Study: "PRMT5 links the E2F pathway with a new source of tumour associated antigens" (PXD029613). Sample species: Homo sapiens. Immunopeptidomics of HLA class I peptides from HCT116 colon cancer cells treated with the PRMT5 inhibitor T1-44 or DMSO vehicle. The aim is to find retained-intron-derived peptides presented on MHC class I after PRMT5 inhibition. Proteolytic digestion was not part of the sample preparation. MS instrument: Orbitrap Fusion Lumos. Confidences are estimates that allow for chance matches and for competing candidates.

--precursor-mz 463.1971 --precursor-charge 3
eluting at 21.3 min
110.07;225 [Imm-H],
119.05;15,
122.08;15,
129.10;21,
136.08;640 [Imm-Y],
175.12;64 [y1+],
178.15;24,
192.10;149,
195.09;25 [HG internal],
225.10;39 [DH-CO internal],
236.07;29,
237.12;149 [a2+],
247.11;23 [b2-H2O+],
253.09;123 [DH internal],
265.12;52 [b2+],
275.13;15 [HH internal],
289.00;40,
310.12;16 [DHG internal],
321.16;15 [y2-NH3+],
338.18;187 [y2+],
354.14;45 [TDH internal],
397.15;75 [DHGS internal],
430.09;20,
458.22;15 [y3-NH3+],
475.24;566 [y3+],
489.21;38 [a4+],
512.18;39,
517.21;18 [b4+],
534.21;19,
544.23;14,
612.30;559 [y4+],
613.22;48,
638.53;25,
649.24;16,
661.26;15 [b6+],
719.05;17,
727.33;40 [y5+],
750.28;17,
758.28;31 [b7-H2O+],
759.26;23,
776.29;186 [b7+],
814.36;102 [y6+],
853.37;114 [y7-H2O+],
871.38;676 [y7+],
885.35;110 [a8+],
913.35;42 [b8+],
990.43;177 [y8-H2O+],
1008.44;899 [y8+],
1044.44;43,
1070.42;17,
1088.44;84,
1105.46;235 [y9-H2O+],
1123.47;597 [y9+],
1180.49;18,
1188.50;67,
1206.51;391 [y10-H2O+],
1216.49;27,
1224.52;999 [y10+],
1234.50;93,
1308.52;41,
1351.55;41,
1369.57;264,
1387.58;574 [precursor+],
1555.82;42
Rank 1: YTDHGSDHHYR
P(correct): 99%
PTMs: none
Chemical formula: C59H78N20O20
Calculated mass: 1386.5701 Da
Organism: Homo sapiens
Observed mass: 1386.569 Da
Stretches of unproven order: none